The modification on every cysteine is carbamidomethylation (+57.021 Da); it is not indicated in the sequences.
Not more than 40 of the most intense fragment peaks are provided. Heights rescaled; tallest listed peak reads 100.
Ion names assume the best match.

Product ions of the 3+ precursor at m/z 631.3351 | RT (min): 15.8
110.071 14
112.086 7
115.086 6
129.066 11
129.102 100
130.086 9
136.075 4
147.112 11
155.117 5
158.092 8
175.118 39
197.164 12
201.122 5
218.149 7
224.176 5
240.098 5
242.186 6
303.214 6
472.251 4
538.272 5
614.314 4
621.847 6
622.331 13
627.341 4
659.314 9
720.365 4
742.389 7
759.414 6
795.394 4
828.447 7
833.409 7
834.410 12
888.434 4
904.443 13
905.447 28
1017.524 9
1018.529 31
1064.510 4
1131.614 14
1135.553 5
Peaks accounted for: {"175.118": "y1 +R", "303.214": "y2 +K", "472.251": "b4", "795.394": "b14++", "158.092": "y1-NH3", "112.086": "Imm-R-NH3", "136.075": "Imm-Y"}
Best match: VRTDYVVRPSTGEEKR (prob. 60%)

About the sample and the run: The sample was sourced from Homo sapiens. Recorded for this sample: strain: Expi293F; material: purified recombinant PBAF complex bound to acetylated nucleosome; treatment: DSS cross-linking with ADP-BeF3. The digest was prepared with trypsin. Which instrument and fragmentation? Q Exactive and HCD.